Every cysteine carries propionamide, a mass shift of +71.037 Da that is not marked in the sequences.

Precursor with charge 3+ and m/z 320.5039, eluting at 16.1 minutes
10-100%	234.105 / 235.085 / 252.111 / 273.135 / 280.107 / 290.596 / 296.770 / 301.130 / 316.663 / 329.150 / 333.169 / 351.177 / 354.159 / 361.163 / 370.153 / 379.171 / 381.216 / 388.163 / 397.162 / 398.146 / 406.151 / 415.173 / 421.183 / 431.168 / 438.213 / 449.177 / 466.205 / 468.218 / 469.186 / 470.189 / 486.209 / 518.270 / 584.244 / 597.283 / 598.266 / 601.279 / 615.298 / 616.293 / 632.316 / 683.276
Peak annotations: 381.216 y3 +YAK, 518.270 y4 +H, 632.316 y5 +N, 316.663 y5++, 615.298 y5-NH3
What it could be:
1. IDVNHYAK (possible)
Measured neutral mass: 958.490 Da

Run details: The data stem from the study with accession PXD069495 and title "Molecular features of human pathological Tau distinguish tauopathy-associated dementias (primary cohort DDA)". Sampled organism(s): Homo sapiens. Recorded for this sample: material: cerebral cortex; clinical group: Alzheimer disease; extract: sarkosyl-insoluble fraction. The protease used was trypsin. Data acquired on timsTOF Pro.